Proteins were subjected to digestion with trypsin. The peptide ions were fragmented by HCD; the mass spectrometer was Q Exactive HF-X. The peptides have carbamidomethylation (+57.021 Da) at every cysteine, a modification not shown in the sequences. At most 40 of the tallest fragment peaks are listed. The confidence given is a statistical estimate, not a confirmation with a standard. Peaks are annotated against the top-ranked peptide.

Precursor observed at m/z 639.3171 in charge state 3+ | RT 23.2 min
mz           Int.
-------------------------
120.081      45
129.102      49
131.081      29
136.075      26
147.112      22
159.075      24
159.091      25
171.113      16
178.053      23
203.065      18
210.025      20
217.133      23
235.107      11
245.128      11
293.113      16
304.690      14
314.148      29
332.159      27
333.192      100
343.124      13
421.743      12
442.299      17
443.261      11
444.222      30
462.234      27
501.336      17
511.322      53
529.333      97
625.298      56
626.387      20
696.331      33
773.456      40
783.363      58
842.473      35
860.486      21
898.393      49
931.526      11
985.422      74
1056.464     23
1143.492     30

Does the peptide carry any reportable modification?
No.

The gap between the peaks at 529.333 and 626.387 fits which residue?
The residue mass of proline (P) is 97.053, which matches the gap of 97.054.

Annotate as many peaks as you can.
120.081 is imm. F, 129.102 is y1-H2O, 131.081 is int SA-CO, 136.075 is imm. Y, 147.112 is y1, 159.075 is int SA, 159.091 is imm. W, 203.065 is int SD, 217.133 is int PF-CO, 235.107 is int FS, 245.128 is int PF, 293.113 is int YE, 304.690 is b6-H2O²⁺, 314.148 is int SPF-H2O, 332.159 is int SPF, 333.192 is y2, 421.743 is b8-H2O²⁺, 442.299 is b4, 444.222 is y3-H2O, 462.234 is y3, 501.336 is a5, 511.322 is b5-H2O, 529.333 is b5, 625.298 is y4, 626.387 is b6, 696.331 is y5, 773.456 is b7, 783.363 is y6, 842.473 is b8-H2O, 860.486 is b8, 898.393 is y7, 931.526 is b9, 985.422 is y8, 1056.464 is y9, 1143.492 is y10

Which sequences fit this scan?
KISLSPFSASDSAYEWK
ID confidence: secure, 99%
Next best: n/a